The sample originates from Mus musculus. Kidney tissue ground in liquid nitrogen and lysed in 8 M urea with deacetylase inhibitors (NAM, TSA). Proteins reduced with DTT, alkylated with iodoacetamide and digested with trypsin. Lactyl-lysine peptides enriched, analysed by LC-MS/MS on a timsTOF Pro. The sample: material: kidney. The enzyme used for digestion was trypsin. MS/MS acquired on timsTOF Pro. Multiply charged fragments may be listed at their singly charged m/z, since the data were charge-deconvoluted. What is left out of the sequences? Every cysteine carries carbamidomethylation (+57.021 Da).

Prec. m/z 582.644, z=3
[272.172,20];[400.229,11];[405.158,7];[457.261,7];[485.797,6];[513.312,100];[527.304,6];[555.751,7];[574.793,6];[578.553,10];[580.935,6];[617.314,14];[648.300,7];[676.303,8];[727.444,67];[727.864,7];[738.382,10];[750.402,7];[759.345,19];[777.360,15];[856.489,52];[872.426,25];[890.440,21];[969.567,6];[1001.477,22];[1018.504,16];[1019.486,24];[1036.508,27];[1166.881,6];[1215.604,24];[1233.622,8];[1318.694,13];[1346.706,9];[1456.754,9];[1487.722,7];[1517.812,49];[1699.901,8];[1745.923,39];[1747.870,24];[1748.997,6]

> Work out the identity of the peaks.
272.172 y2 +PR, 400.229 y3 +Q, 513.312 y4 +I, 727.444 y5 +K[hydroxyisobutyryl], 856.489 y6 +E, 969.567 y7 +L, 1517.812 y11, 676.303 b5, 777.360 b6 +T, 890.440 b7 +L, 1019.486 b8 +E, 1233.622 b9 +K[hydroxyisobutyryl], 617.314 b9^2, 1346.706 b10 +I, 527.304 y8-17^2, 750.402 y11-18^2, 759.345 b6-18, 872.426 b7-18, 1001.477 b8-18, 1215.604 b9-18, 1456.754 b11-18, 1745.923 p

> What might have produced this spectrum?
EVYHFTLEK[hydroxyisobutyryl]IQPR
Confidence: high